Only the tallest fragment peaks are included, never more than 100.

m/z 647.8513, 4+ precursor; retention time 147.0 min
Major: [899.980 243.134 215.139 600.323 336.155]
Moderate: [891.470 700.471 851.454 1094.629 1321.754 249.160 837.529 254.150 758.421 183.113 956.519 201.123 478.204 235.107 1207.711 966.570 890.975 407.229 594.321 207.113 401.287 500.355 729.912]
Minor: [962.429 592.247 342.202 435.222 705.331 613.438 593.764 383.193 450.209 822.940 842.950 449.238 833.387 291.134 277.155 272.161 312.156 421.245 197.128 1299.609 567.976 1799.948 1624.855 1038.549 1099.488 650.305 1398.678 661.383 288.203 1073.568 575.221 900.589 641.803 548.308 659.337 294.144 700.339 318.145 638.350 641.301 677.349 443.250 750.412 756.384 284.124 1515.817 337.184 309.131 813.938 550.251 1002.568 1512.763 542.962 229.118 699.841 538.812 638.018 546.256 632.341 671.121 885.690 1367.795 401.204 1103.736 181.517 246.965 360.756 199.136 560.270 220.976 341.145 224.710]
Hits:
1. IEVTAYIPGEGHNLQEHSIVLIR	0.99
Formula: C116H186N32O35; Calculated mass: 2587.3758 Da; Precursor mass error: +0.1 ppm; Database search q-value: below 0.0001; Protein: Small ribosomal subunit protein uS12 (rpsL, Q8KAG8); Position in protein: 61-83; Species: Chlorobaculum tepidum; Neutral mass: 2587.376 Da; Order not shown by the fragments: I1-E2, A5-Y6, I22-R23
Peak identities: int. VT-H2O at 183.113 | int. VT at 201.123 | int. AY-CO at 207.113 | a(2) at 215.139 | int. EV at 229.118 | int. AY at 235.107 | b(2) at 243.134 | int. YI-CO at 249.160 | int. VTA-H2O at 254.150 | int. VTA at 272.161 | int. YI at 277.155 | int. PGE at 284.124 | y(2) at 288.203 | int. GHN at 309.131 | int. TAY-H2O at 318.145 | int. TAY at 336.155 | int. PGEG at 341.145 | b(3) at 342.202 | int. EVTA at 401.204 | y(3) at 401.287 | int. VTAY at 435.222 | b(4) at 443.250 | int. TAYI at 449.238 | int. PGEGH at 478.204 | y(4) at 500.355 | y(9)-H2O++ at 538.812 | y(15)+++ at 567.976 | int. PGEGHN at 592.247 | y(16)+++ at 600.323 | y(5) at 613.438 | y(17)+++ at 638.018 | y(17)+++ 13C at 638.350 | b(6)-H2O at 659.337 | y(11)++ at 661.383 | b(6) at 677.349 | y(6) at 700.471 | y(12)++ at 729.912 | y(13)++ at 758.421 | y(14)-H2O++ at 813.938 | y(14)++ at 822.940 | y(7) at 837.529 | y(15)++ at 851.454 | y(16)-H2O++ at 890.975 | y(16)-NH3++ at 891.470 | y(16)++ at 899.980 | y(17)++ at 956.519 | y(8) at 966.570 | y(9) at 1094.629 | y(10) at 1207.711 | y(11) at 1321.754

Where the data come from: Biological source: Chlorobaculum tepidum TLS. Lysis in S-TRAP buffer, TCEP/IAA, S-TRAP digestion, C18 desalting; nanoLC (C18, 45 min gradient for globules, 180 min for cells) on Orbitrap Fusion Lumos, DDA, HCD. Sample conditions: material: whole cell lysate; time: 20 hours post incubation. Enzyme used for proteolysis: trypsin. Fragmentation was done with HCD.